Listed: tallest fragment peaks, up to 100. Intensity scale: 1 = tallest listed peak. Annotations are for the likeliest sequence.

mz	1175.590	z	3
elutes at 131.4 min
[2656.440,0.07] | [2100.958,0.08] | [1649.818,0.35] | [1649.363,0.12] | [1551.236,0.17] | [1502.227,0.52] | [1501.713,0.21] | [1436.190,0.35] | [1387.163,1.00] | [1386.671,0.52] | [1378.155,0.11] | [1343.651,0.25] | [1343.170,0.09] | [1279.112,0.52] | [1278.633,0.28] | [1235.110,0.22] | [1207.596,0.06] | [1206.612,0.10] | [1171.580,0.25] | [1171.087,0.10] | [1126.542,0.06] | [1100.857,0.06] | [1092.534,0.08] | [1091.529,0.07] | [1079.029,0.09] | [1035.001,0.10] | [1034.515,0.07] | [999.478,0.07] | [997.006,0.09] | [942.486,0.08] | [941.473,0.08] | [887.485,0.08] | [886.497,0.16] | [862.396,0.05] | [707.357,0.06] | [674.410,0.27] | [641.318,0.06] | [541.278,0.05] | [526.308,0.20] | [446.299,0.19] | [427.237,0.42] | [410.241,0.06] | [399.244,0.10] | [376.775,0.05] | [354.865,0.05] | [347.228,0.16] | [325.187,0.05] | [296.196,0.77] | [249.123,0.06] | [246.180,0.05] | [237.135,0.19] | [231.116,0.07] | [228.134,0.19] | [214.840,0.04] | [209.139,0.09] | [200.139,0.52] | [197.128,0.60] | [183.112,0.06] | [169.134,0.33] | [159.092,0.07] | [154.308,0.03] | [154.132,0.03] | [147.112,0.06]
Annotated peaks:
| m/z | ion |
|---|---|
| 147.112 | y1 +K |
| 246.180 | y2 +V |
| 347.228 | y3 +T |
| 446.299 | y4 +V |
| 674.410 | y6 +LD |
| 886.497 | y8 +PD |
| 1171.087 | y21^2 |
| 1206.612 | y22^2 +A |
| 1235.110 | y23^2 +G |
| 1278.633 | y24^2 +S |
| 1343.170 | y25^2 +E |
| 1386.671 | y26^2 +S |
| 1436.190 | y27^2 +V |
| 1501.713 | y28^2 +M |
| 1551.236 | y29^2 +V |
| 228.134 | b2 +NI |
| 325.187 | b3 +P |
| 1378.155 | y26-NH3^2 |
| 200.139 | a2 |
| 296.196 | int PVV |
| 427.237 | int PVVM |
| 526.308 | int PVVMV |
| 641.318 | int PDLDVT |
| 1171.580 | y21^2 13C |
| 1387.163 | y26^2 13C |
| 1502.227 | y28^2 13C |
ID: NIPVVMVSESGASVYSASEVAREEFPDLDVTVK (very high)
PTMs: none; Matched intensity: 62%; Bonds covered: 17 of 32; Observed mass: 3523.748 Da; Order not fixed by the main ion series: N1-I2, S13-F25, P26-D27, L28-D29

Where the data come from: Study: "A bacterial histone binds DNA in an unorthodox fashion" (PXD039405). Experimental condition: organism: Bdellovibrio bacteriovorus; material: cells; extract: whole cell extract; method: Q Exactive, HCD, 120 min gradient. Proteins were proteolysed with trypsin. The spectra were recorded with HCD fragmentation.